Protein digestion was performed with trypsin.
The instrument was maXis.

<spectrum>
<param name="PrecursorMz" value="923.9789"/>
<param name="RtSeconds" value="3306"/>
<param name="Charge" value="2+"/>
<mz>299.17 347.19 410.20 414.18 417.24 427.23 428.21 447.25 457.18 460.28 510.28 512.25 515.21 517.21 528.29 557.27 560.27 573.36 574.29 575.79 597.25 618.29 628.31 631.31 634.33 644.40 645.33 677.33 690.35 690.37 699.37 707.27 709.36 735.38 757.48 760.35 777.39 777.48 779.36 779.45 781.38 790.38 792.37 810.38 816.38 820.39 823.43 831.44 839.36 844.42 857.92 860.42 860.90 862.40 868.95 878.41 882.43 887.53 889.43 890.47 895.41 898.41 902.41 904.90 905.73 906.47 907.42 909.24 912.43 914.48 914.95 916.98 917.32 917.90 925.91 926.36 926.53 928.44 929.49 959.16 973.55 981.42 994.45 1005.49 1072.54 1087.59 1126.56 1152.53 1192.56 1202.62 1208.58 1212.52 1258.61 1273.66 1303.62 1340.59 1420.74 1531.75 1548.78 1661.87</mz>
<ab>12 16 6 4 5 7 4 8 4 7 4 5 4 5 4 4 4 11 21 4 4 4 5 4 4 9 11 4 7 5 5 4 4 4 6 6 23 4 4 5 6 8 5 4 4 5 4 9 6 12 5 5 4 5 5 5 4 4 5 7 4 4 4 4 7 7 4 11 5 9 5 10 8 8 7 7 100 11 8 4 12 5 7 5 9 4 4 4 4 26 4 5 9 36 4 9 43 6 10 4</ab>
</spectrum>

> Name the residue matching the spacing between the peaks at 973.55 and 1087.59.
The peaks are 114.04 apart, matching asparagine (N) with residue mass 114.04.

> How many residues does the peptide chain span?
Its length is 17 residues.

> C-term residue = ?
Lysine, symbol K.

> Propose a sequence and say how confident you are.
GQLQFADNSELALIEAK (secure, 99%)

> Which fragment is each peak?
299.17: b3
347.19: y3
410.20: b4-NH3
427.23: b4
460.28: y4
557.27: b5-NH3
573.36: y5
574.29: b5
628.31: b6-NH3
644.40: y6
645.33: b6
757.48: y7
760.35: b7
831.44: y15++
973.55: y9
1087.59: y10
1202.62: y11
1273.66: y12
1420.74: y13
1531.75: y14-NH3
1548.78: y14
1661.87: y15

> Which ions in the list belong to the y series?
y3, y4, y5, y6, y7, y9, y10, y11, y12, y13, y14 and y15.

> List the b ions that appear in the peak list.
b3, b4, b5, b6 and b7.

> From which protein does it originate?
ARM repeat superfamily protein (At5g06120, F4K2C1), residues 471 to 487; the same sequence is also encoded elsewhere (other genes: 2).